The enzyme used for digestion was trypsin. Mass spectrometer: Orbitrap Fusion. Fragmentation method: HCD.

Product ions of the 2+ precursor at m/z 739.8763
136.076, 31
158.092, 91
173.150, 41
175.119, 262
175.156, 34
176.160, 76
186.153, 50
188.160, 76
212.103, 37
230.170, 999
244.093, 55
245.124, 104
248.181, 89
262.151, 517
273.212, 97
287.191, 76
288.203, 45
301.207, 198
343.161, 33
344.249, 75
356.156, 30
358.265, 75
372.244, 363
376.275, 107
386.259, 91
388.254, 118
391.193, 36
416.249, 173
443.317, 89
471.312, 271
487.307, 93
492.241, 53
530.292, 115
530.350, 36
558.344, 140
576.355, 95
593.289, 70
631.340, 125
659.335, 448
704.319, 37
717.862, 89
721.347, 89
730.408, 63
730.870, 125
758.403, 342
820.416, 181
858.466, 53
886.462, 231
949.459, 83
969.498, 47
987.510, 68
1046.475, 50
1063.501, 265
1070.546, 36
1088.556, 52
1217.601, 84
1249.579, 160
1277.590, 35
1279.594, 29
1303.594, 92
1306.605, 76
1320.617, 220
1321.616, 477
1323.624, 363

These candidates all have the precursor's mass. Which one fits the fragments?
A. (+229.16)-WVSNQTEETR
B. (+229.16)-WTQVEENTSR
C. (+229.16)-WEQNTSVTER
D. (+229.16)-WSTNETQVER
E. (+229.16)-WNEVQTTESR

The answer is E. b and y ions with a match: 3 for A, 5 for B, 3 for C, 3 for D and 17 for E.

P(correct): 99%
Ion assignments:
  158.092 y1-NH3
  175.119 y1
  230.170 whole tag
  244.093 int(NE)
  245.124 y2-NH3
  262.151 y2
  343.161 int(NEV)
  388.254 a1
  391.193 y3
  416.249 b1
  492.241 y4
  530.292 b2
  593.289 y5
  631.340 a3
  659.335 b3
  704.319 y6-NH3
  721.347 y6
  730.408 a4
  730.870 precursor-H2O++
  758.403 b4
  820.416 y7
  858.466 a5
  886.462 b5
  949.459 y8
  969.498 b6-H2O
  987.510 b6
  1046.475 y9-NH3
  1063.501 y9
  1070.546 b7-H2O
  1088.556 b7
  1217.601 b8